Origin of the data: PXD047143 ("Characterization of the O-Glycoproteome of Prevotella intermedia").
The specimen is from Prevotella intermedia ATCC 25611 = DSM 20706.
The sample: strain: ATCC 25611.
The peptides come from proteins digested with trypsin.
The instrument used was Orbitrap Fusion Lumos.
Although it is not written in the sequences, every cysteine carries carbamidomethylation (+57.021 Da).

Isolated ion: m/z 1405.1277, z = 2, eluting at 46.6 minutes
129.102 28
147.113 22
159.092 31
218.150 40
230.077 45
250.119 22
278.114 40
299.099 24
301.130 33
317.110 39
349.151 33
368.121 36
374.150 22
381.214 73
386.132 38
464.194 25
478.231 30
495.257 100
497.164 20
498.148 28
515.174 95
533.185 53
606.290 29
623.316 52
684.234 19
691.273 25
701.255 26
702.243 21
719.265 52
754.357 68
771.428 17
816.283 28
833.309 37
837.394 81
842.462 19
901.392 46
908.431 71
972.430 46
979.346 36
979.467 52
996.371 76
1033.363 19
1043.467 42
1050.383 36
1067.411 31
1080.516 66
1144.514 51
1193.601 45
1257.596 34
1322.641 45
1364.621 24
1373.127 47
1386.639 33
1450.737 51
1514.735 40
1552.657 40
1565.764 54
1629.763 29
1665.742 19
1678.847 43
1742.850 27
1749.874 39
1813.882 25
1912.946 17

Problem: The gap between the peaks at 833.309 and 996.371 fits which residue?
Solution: The gap equals 163.062 and corresponds to tyrosine (Y), which has a residue mass of 163.063.

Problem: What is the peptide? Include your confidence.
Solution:
1. DNSSEWNYALDKELTAAM(ox)MQNYAK	95%

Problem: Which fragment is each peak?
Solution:
mz,ion
129.102,y1-H2O
147.113,y1
159.092,immonium W
218.150,y2
230.077,b2
250.119,NY-CO internal
278.114,NY internal
299.099,b3-H2O
301.130,WN internal
317.110,b3
349.151,NYA internal
374.150,MQN internal
381.214,y3
386.132,b4-H2O
464.194,WNY internal
478.231,y4-NH3
495.257,y4
515.174,b5-H2O
533.185,b5
606.290,y5-NH3
623.316,y5
691.273,a6
701.255,b6-H2O
702.243,b6-NH3
719.265,b6
754.357,y6
816.283,b7-NH3
833.309,b7
837.394,y7-CH4SO
901.392,y7
908.431,y8-CH4SO
972.430,y8
979.346,b8-NH3
979.467,y9-CH4SO
996.371,b8
1043.467,y9
1050.383,b9-NH3
1067.411,b9
1080.516,y10-CH4SO
1144.514,y10
1193.601,y11-CH4SO
1257.596,y11
1322.641,y12-CH4SO
1373.127,precursor-CH4SO 2+
1386.639,y12
1450.737,y13-CH4SO
1514.735,y13
1552.657,b13
1565.764,y14-CH4SO
1629.763,y14
1665.742,b14
1678.847,y15-CH4SO
1742.850,y15
1813.882,y16
1912.946,y17-CH4SO

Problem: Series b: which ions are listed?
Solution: b2, b3, b5, b6, b7, b8, b9, b13 and b14.